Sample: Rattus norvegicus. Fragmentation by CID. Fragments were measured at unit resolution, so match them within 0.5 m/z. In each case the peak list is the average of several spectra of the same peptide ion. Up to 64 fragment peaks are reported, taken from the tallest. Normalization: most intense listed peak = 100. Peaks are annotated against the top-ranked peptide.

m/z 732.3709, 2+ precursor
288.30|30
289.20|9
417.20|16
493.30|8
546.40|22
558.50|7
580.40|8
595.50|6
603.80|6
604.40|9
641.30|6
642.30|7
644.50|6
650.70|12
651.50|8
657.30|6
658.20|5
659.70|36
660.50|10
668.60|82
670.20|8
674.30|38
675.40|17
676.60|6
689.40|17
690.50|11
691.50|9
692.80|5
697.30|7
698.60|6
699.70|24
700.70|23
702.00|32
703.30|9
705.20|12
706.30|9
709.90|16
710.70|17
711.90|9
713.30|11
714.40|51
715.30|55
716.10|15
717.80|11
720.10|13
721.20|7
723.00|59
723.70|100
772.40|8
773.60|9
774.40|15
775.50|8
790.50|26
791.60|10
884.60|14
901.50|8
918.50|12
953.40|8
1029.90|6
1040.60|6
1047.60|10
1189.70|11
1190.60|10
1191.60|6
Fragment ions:
- b2, 288.30
- b3, 417.20
- y4, 493.30
- b4, 546.40
- y5, 580.40
- b5-NH3, 657.30
- b11²⁺, 659.70
- b5, 674.30
- b5 isotope, 675.40
- precursor-H2O²⁺, 723.70
- y7-H2O, 772.40
- y7, 790.50
- y7 isotope, 791.60
- b7, 884.60
- y8-NH3, 901.50
- y8, 918.50
- b9-H2O, 1040.60
- y9, 1047.60
- b10, 1189.70
- b10 isotope, 1190.60
Proposed peptides:
  RMEEKPLSSMQK | near certain, 99%
Mods: none | Chemical formula: C60H106N18O20S2 | Theoretical neutral mass: 1462.7272 Da | Share of listed intensity explained: 37% | Backbone bonds with an ion: 8 of 11 | Organism: Rattus norvegicus | Order not fixed by the main ion series: R1-M2, P6-L7, S9-M10